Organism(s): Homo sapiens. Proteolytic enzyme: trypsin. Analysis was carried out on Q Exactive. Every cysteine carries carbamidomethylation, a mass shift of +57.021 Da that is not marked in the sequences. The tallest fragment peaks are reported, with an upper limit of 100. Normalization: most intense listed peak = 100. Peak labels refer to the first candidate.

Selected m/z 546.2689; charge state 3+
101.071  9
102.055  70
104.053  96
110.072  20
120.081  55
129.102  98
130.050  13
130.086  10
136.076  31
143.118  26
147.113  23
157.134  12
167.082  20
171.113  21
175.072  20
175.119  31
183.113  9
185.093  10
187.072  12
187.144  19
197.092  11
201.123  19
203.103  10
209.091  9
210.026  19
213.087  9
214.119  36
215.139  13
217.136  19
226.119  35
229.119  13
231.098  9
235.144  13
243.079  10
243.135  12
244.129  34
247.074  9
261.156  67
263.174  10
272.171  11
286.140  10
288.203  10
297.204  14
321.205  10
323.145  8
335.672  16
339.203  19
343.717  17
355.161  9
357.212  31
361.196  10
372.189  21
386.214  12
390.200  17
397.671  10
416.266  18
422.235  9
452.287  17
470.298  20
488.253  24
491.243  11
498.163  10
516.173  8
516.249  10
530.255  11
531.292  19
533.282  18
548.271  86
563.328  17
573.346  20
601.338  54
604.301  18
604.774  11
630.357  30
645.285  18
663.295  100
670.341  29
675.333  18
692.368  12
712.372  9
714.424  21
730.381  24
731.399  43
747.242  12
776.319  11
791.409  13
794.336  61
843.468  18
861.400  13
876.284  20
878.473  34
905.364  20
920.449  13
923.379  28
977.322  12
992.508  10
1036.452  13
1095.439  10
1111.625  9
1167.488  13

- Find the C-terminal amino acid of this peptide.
  Lysine [K].

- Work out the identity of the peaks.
  - 102.055: imm E
- 104.053: imm M
- 129.102: y1-H2O
- 130.086: y1-NH3
- 147.113: y1
- 201.123: a2
- 203.103: internal-TE-CO
- 213.087: internal-TE-H2O
- 215.139: internal-IE-CO
- 229.119: b2
- 231.098: internal-TE
- 243.135: internal-IE
- 244.129: y2-NH3
- 247.074: internal-MD
- 261.156: y2
- 323.145: y6-H2O++
- 339.203: b3-H2O
- 357.212: b3
- 372.189: y3-H2O
- 390.200: y3
- 397.671: y7++
- 422.235: b7++
- 452.287: b4-H2O
- 470.298: b4
- 488.253: internal-DKLM
- 491.243: y4
- 530.255: y5-H2O
- 548.271: y5
- 573.346: a5
- 601.338: b5
- 645.285: y6-H2O
- 663.295: y6
- 714.424: b6
- 776.319: y7-H2O
- 794.336: y7
- 843.468: b7
- 905.364: y8-H2O
- 923.379: y8
- 1036.452: y9

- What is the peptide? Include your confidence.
    IDKLMIEMDGTENK, probability 99%

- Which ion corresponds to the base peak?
  The peak at m/z 663.295 is the ion y6, which here means the last 6 residues (DGTENK), charge 1+.

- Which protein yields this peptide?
  Alpha-enolase (ENO1, P06733), residues 90 to 103.